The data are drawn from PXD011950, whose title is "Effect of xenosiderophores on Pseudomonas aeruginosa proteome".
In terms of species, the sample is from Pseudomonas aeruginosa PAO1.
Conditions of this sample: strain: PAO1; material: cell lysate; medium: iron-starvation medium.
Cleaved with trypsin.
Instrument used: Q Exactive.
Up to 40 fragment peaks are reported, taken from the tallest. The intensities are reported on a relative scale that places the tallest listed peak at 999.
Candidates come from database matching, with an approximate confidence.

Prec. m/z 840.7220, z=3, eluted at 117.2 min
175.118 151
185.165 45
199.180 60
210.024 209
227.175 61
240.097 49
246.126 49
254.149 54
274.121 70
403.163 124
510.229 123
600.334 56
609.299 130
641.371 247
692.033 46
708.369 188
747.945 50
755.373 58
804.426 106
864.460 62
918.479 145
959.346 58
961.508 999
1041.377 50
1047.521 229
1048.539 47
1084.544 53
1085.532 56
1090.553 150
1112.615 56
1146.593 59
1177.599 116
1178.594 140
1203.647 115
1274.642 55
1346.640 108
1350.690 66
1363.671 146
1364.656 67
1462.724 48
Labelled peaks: 175.118 [y1 +R] | 510.229 [y4 +GYD] | 609.299 [y5 +V] | 708.369 [y6 +V] | 864.460 [y8 +GV] | 961.508 [y9 +P] | 1090.553 [y10 +E] | 1203.647 [y11 +L] | 1363.671 [y12 +C(cam)] | 1462.724 [y13 +V] | 959.346 [b8] | 1346.640 [y12-NH3] | 240.097 [b2-H2O] | 1041.377 [b9-NH3] | 246.126 [internal-C(cam)L-CO] | 254.149 [internal-PGV] | 274.121 [internal-C(cam)L] | 403.163 [internal-C(cam)LE]
Candidate: EQWDDGNNVVC(cam)LEPGVVVGYDR
Reliability: high
Close rivals: none found
Chemical formula: C108H162N30O38S; Precursor error: +2.2 ppm; Bonds covered: 11 of 21; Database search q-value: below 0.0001; From protein: Arginine deiminase (arcA, P13981); Residues: 353-374; Observed mass: 2519.144 Da